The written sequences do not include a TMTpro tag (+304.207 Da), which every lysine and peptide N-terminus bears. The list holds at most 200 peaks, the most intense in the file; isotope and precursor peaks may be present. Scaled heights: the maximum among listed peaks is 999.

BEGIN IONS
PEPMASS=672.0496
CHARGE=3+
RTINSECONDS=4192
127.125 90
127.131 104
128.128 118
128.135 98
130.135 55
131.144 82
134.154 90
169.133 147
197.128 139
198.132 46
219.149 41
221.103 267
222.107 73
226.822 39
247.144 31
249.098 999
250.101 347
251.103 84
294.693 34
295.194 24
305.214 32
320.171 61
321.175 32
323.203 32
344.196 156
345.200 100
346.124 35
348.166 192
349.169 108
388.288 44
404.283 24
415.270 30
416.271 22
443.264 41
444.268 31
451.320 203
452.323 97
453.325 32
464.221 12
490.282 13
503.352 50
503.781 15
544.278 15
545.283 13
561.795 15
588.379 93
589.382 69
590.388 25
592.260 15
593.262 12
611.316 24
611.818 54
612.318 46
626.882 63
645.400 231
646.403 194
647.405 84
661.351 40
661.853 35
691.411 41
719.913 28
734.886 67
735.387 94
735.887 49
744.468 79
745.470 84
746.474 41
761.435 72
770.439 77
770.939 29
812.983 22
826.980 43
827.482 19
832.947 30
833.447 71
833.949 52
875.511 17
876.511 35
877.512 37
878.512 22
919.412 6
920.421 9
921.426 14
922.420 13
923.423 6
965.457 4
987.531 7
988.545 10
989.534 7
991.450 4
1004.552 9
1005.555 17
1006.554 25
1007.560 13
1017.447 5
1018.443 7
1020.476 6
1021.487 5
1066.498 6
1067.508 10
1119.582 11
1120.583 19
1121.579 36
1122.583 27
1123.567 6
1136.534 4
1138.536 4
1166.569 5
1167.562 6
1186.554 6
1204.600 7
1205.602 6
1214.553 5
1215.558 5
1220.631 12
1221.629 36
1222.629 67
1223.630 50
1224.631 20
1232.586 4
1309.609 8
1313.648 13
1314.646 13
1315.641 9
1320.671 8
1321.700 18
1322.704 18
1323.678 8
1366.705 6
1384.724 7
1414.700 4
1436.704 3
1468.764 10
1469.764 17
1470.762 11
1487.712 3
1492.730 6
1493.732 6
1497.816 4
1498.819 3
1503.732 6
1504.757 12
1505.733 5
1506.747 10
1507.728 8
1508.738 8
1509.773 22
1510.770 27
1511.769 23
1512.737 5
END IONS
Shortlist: {"VVMGEKEGTLITE": "90%"}
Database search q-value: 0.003
Precursor neutral mass: 2013.127 Da
Ion assignments:
reporter	127.13
reporter	127.13
reporter	128.13
reporter	128.14
reporter	130.14
reporter	131.14
reporter	134.15
whole tag	305.21
b1	404.28
b2	503.35
b6²⁺	626.88
b4	691.41
b8²⁺	719.91
b9-H2O²⁺	761.44
b9²⁺	770.44
b9²⁺ iso1	770.94
b10²⁺	826.98
b10²⁺ iso1	827.48

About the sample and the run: Proteolytic enzyme: trypsin. MS instrument: Orbitrap Fusion Lumos.